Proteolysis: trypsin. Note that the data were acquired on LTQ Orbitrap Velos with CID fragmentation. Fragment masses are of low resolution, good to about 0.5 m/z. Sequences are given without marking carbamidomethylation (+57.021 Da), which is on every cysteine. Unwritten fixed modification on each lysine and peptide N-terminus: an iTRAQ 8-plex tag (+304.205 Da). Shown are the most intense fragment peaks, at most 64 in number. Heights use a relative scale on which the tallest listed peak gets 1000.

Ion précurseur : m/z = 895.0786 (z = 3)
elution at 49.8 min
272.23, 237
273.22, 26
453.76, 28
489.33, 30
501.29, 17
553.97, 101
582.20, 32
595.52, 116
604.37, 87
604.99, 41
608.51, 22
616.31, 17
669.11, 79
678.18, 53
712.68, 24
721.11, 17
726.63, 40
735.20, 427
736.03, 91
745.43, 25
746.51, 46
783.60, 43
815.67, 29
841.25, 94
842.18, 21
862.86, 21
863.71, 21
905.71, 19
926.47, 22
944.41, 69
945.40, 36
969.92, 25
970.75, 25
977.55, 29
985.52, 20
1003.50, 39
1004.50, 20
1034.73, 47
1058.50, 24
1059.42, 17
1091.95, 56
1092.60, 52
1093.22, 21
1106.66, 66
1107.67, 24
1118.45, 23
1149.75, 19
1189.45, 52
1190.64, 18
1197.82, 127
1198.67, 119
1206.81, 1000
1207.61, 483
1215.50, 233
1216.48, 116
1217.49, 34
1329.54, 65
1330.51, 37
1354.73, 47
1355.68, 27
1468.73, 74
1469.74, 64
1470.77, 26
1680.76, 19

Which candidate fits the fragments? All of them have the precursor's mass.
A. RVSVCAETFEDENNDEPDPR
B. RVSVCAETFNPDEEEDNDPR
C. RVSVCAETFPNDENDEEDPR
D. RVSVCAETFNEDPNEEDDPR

B, sequence RVSVCAETFNPDEEEDNDPR.

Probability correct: 0.99
Interpreted peaks: y2 at 272.23 | b5^2 at 453.76 | b6^2 at 489.33 | y4 at 501.29 | b7^2 at 553.97 | b8-H2O^2 at 595.52 | b8^2 at 604.37 | y10^2 at 608.51 | y5 at 616.31 | b10^2 at 735.20 | y6 at 745.43 | b4 at 746.51 | b11^2 at 783.60 | b12^2 at 841.25 | b6 at 977.55 | y8 at 1003.50 | y8+i at 1004.50 | b15^2 at 1034.73 | b16^2 at 1091.95 | b7 at 1106.66 | b7+i at 1107.67 | y9 at 1118.45 | b18-H2O^2 at 1197.82 | b18^2 at 1206.81 | y10 at 1215.50 | y10+i at 1216.48 | y11 at 1329.54 | y11+i at 1330.51 | b9 at 1354.73 | b9+i at 1355.68 | b10 at 1468.73 | b10+i at 1469.74 | b12 at 1680.76